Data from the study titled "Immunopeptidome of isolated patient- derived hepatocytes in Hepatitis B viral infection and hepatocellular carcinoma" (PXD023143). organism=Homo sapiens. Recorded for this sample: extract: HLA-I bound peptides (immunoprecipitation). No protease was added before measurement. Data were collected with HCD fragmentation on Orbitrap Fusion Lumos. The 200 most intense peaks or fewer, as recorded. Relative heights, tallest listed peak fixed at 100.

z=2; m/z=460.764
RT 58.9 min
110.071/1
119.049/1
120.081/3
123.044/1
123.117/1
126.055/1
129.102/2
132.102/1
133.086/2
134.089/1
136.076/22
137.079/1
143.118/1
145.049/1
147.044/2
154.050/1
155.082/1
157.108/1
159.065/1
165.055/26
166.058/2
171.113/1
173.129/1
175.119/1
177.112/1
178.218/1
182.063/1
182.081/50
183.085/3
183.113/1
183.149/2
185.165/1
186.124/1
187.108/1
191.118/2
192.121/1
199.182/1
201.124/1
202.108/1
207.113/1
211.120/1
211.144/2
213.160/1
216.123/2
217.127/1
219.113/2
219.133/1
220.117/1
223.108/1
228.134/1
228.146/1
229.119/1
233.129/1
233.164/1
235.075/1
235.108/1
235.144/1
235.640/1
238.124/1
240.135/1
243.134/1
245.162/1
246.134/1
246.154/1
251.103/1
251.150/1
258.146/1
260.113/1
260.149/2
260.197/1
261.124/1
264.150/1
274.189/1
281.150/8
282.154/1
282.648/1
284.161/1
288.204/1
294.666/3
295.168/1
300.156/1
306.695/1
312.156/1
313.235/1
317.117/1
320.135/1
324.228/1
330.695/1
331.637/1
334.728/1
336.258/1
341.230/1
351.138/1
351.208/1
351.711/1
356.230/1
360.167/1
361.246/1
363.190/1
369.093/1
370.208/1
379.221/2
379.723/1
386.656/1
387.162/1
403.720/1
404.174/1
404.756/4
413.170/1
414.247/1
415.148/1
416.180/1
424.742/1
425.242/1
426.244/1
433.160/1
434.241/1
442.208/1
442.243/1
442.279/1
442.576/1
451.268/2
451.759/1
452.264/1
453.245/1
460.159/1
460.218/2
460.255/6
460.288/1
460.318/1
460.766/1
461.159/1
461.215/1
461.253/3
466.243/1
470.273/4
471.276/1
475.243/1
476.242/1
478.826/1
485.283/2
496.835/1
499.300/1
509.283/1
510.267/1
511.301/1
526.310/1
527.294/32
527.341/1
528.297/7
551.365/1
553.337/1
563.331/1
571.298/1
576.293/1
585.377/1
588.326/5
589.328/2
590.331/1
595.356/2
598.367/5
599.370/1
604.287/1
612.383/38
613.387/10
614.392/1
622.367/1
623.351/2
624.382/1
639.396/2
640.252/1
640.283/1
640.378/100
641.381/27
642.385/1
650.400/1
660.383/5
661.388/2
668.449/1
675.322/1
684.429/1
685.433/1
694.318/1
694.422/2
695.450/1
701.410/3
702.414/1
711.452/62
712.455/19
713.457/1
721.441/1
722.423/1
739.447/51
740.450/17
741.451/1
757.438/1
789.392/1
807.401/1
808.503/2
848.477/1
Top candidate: RALEGLVY
Confidence: near certain
Next best: -
Intensity explained: 75% | From protein: Telomere length regulation protein TEL2 homolog (TELO2, Q9Y4R8) | Position in protein: 536-543 | Taxon: Homo sapiens | Residues the ladder does not order: R1-A2
Assignments: {"640.38": "b6", "711.45": "a7", "739.45": "b7", "182.08": "y1", "612.38": "a6", "527.29": "b5", "641.38": "b6 isotope", "136.08": "Y immonium", "712.46": "a7 isotope", "740.45": "b7 isotope", "613.39": "a6 isotope", "281.15": "y2", "528.30": "b5 isotope", "470.27": "b4", "183.09": "y1 isotope", "623.35": "b6-NH3", "642.39": "b6 2nd isotope", "137.08": "Y immonium isotope", "741.45": "b7 2nd isotope", "722.42": "b7-NH3", "510.27": "b5-NH3", "282.15": "y2 isotope", "264.15": "b5^2+", "622.37": "b6-H2O", "471.28": "b4 isotope", "460.77": "precursor^2+", "185.17": "internal LV-CO", "341.23": "b3", "713.46": "a7 2nd isotope", "442.28": "a4", "235.64": "b4^2+", "614.39": "a6 2nd isotope", "243.13": "internal LE", "499.30": "a5", "143.12": "internal GL-CO", "451.76": "precursor-H2O^2+", "509.28": "b5-H2O", "228.15": "b2", "453.25": "b4-NH3", "452.26": "precursor-H2O^2+ isotope", "213.16": "internal LV", "313.24": "a3", "171.11": "internal GL", "721.44": "b7-H2O", "211.12": "b2-NH3", "300.16": "internal LEG"}